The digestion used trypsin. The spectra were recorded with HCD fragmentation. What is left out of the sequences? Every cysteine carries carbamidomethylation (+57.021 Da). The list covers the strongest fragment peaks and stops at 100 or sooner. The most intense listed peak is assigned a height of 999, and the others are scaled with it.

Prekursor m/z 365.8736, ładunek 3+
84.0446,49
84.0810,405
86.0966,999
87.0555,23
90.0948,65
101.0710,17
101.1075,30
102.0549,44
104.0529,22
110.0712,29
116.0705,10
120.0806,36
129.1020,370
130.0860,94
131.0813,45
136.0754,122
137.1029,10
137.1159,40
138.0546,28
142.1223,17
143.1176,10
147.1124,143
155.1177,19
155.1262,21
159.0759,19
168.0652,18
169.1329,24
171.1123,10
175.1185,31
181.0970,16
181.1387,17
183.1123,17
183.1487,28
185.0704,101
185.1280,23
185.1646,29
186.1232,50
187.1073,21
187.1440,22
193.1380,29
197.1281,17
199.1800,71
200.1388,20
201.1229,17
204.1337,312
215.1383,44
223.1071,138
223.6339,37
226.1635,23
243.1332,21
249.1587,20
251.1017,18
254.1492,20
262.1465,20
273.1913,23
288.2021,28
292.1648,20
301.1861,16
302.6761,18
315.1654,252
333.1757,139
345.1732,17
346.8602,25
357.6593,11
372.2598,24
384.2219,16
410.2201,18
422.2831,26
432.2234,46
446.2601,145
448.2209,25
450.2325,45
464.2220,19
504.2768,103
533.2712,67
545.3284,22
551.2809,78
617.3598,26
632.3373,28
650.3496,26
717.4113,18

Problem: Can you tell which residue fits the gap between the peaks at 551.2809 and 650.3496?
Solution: Here the gap is 99.0687, a match for valine (V) with its residue mass of 99.0684.

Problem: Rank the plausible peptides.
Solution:
* SYKATVIEGK (very high)

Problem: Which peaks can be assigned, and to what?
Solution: imm. L/I = 86.0966; imm. K-NH3 = 84.0810; y1-H2O = 129.1020; y2 = 204.1337; y3-H2O = 315.1654; y4 = 446.2601; y1 = 147.1124; y3 = 333.1757; a2 = 223.1071; imm. Y = 136.0754; y1-NH3 = 130.0860; b5 = 551.2809; b5-H2O = 533.2712; y2-H2O = 186.1232; imm. E-H2O = 84.0446; b4-H2O = 432.2234; b4 = 450.2325; imm. E = 102.0549; int IE-CO = 215.1383; y4²⁺ = 223.6339; imm. K = 101.1075; b6-H2O = 632.3373; b6 = 650.3496; y5 = 545.3284; y2-NH3 = 187.1073; int IE = 243.1332; int YK = 292.1648; int KA = 200.1388; b2 = 251.1017; y7 = 717.4113; int TV = 201.1229; int TV-H2O = 183.1123; int KAT = 301.1861; b3-H2O²⁺ = 181.0970

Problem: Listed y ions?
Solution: y1, y2, y3, y4, y5 and y7.